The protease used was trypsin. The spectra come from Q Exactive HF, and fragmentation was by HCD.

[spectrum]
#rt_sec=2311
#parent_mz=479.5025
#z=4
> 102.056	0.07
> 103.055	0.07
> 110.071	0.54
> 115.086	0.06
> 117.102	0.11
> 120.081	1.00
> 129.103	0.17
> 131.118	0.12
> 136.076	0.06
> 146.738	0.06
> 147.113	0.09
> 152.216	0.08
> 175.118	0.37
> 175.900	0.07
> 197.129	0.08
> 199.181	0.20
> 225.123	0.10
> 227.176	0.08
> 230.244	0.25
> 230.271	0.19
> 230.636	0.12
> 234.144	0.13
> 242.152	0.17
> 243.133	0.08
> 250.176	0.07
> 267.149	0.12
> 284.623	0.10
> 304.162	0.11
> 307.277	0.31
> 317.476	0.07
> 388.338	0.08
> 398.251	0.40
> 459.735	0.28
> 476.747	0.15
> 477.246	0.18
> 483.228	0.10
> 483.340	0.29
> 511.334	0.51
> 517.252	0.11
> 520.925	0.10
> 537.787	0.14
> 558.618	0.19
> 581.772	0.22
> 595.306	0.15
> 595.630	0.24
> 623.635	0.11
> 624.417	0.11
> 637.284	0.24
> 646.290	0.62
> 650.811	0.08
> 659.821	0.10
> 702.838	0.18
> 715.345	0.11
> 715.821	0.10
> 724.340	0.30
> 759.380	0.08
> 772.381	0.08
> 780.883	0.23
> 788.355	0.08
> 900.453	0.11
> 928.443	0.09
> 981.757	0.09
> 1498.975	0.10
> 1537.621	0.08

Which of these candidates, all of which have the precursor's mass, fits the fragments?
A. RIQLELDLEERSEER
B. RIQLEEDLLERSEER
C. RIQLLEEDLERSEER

Candidate C: RIQLLEEDLERSEER. Matched b and y ions: 7 for A, 7 for B and 11 for C.

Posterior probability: 99%
What each peak is: y_10++ at 646.290, b_4 at 511.334, b_3 at 398.251, y_1 at 175.118, a_4 at 483.340, y_7++ at 459.735, y_10-H2O++ at 637.284, y_9++ at 581.772, y_11++ at 702.838, y_7-H2O at 900.453, b_5 at 624.417, y_2 at 304.162, y_8++ at 517.252, y_12++ at 759.380, y_6-NH3 at 788.355, immonium E at 102.056